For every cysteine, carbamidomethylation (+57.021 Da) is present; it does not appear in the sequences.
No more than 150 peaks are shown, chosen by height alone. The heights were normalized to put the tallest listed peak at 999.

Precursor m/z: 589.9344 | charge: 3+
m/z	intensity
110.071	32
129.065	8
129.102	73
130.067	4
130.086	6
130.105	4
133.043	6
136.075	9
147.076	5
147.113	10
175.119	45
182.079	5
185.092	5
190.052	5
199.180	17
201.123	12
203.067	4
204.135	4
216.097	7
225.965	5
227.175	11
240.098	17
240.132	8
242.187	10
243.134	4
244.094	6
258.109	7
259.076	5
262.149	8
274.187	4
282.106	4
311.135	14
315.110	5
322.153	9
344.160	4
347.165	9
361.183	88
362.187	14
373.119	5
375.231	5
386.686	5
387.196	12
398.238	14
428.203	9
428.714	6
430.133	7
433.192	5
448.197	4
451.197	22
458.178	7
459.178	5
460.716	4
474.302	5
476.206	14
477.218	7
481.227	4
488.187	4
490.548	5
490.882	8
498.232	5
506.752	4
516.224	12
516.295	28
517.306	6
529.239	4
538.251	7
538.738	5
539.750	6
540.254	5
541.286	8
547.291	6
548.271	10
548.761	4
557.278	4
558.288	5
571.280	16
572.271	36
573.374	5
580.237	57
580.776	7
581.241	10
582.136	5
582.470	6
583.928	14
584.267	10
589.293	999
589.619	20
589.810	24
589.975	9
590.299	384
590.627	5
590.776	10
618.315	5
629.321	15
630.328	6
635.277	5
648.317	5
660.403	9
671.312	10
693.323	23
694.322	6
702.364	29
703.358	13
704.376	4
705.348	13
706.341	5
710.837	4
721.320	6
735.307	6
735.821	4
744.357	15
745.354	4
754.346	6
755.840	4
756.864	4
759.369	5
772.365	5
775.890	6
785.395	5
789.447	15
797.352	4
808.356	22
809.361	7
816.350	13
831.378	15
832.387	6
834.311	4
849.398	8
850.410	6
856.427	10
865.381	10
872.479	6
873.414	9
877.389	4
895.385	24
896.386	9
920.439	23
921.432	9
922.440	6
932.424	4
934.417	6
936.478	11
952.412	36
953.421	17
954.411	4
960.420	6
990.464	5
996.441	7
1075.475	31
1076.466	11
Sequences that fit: {"LKGPCDTTSDLEEM(+15.99)R": 0.99}
PTMs: oxidation on M14
Theoretical neutral mass: 1766.7815 Da
Precursor mass error: -0.1 ppm
Intensity explained: 16%
Bond coverage: 11 of 14
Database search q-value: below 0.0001
Fragment ions: 175.119 (y1), 322.153 (y2), 451.197 (y3), 580.237 (y4), 693.323 (y5), 347.165 (y5^2), 808.356 (y6), 895.385 (y7), 448.197 (y7^2), 996.441 (y8), 735.307 (y12^2), 242.187 (b2), 671.312 (b6), 772.365 (b7), 386.686 (b7^2), 873.414 (b8), 1075.475 (b10), 797.352 (b14^2), 387.196 (y3-CH4SO), 433.192 (y3-H2O), 282.106 (y4-NH3^2), 629.321 (y5-CH4SO), 744.357 (y6-CH4SO), 831.378 (y7-CH4SO), 754.346 (b7-H2O), 428.203 (b8-H2O^2), 529.239 (b10-H2O^2), 583.928 (p-H2O^3), 315.110 (int(GPC)), 373.119 (int(PCD)), 133.043 (immonium C(cam)), 581.241 (y4 isotope), 584.267 (p-H2O^3 isotope), 630.328 (y5-CH4SO isotope), 694.322 (y5 isotope), 745.354 (y6-CH4SO isotope), 809.361 (y6 isotope), 832.387 (y7-CH4SO isotope), 896.386 (y7 isotope)

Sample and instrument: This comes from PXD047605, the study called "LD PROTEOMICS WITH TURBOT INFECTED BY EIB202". Sample: Scophthalmus maximus. The sample: material: liver lipid droplets; time: 48 hours post-injection; treatment: PBS injection (control). Cleaved with trypsin. Instrument = Q Exactive HF; fragmentation = HCD.